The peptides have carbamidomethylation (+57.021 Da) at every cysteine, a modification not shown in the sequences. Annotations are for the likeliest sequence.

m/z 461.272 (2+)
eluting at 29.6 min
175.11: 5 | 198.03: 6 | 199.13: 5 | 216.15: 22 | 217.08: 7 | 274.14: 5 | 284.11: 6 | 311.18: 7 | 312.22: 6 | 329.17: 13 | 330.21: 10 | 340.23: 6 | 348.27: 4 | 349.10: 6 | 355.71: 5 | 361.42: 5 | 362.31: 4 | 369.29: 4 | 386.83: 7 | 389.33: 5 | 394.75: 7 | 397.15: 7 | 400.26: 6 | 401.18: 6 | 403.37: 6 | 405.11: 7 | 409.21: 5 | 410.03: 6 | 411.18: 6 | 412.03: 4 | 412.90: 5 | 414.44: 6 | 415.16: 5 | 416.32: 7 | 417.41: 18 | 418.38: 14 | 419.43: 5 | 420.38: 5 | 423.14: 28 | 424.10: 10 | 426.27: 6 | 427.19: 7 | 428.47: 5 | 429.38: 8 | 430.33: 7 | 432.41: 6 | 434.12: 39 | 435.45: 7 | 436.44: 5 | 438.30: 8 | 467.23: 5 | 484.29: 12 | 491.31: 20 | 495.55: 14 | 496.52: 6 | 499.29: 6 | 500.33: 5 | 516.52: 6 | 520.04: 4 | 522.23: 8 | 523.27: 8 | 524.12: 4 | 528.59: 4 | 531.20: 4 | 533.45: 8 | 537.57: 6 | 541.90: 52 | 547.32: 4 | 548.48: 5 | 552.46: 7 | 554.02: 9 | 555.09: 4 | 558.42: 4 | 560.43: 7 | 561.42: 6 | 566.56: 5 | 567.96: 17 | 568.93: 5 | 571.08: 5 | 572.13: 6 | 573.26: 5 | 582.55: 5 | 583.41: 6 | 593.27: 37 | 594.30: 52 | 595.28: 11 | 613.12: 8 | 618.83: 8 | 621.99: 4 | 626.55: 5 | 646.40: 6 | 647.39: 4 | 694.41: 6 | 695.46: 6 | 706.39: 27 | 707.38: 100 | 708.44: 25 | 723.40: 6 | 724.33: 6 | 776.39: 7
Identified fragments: y3 423.14 | y4 522.23 | y5 593.27 | y6 706.39 | b2 216.15 | b3 329.17 | b4 400.26 | b5 499.29 | b6 646.40 | b2-H2O 198.03 | b3-H2O 311.18 | y3 13C 424.10
Peptide matches: {"SKIAVFEK": "99%"}
PTMs: none | Chemical formula: C43H72N10O12 | Theoretical neutral mass: 920.5331 Da | Explained intensity: 18% | Backbone bonds with an ion: 5 of 7 | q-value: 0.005 | Precursor neutral mass: 920.529 Da

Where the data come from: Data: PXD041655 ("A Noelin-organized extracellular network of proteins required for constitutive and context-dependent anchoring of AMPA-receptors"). Organisms in this study: Mus musculus and Rattus norvegicus. Sample details: method: Orbitrap Elite, nanoLC-MS/MS, CID top-10, positive; genotype: wild type; treatment: affinity purification with anti-GluA1-4 antibody mix. The digestion used trypsin. These are CID spectra. The fragment scans are low resolution (about ±0.5 m/z).